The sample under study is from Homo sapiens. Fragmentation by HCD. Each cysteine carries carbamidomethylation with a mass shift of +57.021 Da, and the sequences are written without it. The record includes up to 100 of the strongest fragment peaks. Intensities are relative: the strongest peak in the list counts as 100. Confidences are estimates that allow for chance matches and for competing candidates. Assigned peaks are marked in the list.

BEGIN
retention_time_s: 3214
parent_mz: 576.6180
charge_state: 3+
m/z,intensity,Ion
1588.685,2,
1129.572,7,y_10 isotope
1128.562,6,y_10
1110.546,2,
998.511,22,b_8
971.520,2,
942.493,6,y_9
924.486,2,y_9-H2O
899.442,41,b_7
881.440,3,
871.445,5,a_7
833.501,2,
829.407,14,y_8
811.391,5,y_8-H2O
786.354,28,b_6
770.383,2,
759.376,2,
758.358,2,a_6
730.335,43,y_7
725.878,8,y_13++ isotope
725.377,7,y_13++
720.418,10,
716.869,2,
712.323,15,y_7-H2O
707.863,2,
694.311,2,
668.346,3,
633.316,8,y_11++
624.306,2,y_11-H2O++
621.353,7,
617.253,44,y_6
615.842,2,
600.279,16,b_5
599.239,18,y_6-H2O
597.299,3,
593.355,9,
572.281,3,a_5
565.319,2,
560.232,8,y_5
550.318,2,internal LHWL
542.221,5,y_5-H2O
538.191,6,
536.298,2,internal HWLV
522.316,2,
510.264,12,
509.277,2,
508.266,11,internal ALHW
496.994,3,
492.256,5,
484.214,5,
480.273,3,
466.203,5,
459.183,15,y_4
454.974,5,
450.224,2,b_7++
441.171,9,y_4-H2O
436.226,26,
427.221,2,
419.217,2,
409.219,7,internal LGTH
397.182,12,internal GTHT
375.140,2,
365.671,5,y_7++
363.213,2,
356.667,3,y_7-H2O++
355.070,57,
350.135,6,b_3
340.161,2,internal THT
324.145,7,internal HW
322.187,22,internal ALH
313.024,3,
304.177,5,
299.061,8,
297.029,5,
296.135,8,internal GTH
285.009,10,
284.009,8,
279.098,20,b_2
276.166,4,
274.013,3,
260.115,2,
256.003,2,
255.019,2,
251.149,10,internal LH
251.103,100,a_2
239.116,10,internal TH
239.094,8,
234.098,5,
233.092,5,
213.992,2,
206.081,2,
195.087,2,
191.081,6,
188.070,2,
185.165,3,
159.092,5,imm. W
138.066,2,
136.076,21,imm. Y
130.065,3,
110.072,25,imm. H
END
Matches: {"DYALHWLVLGTHTSD": "99%"}
Modified residues: none | Molecular formula: C79H114N20O24 | Error: +0.4 ppm | Source protein: Histone-binding protein RBBP7 (RBBP7, Q16576) | Position in protein: 59-73 | Organism: Homo sapiens | Precursor neutral mass: 1726.832 Da | Residues the ladder does not order: D1-Y2, H12-D15